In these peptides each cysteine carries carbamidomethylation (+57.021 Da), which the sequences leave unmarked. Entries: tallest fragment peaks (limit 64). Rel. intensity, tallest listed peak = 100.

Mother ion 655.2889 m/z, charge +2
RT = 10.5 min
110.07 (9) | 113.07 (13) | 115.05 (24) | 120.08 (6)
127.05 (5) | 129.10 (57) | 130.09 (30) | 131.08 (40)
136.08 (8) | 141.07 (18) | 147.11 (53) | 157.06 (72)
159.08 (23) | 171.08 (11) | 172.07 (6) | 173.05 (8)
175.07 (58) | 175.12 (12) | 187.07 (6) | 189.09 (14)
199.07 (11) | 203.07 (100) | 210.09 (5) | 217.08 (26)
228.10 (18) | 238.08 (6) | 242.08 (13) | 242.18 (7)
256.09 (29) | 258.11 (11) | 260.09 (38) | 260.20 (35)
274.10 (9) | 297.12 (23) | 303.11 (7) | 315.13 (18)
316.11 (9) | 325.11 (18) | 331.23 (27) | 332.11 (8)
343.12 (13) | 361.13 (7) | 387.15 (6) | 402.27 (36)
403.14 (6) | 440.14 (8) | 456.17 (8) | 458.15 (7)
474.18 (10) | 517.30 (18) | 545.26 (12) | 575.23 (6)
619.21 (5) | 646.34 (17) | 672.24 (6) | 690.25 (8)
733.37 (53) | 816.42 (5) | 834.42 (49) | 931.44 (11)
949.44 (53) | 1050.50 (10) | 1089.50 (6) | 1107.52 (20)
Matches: {"SDGTDTSEDAALK": 0.99}
Modified residues: none
Molecular formula: C51H84N14O26
Theoretical neutral mass: 1308.5681 Da
Mass error: -3.7 ppm
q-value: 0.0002
Observed mass: 1308.563 Da
Peak labels: 129.10: y1-18; 130.09: y1-17; 131.08: internal GT-28; 141.07: internal GT-18; 147.11: y1; 159.08: internal GT; 171.08: internal TS-18; 173.05: internal DG; 175.07: a2; 187.07: internal DA; 189.09: internal TS; 199.07: internal TD-18; 203.07: b2; 217.08: internal TD; 242.08: b3-18; 242.18: y2-18; 256.09: internal DGT-18; 258.11: internal DAA; 260.09: b3; 260.20: y2; 274.10: internal DGT; 316.11: internal EDA; 331.23: y3; 332.11: internal SED; 343.12: b4-18; 361.13: b4; 387.15: internal EDAA; 402.27: y4; 403.14: internal SEDA; 458.15: b5-18; 517.30: y5; 545.26: y11-18^2+; 646.34: y6; 733.37: y7; 834.42: y8; 931.44: y9-18; 949.44: y9; 1050.50: y10; 1089.50: y11-18; 1107.52: y11

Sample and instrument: Proteins were digested with trypsin. Data were collected with HCD fragmentation on Q Exactive HF.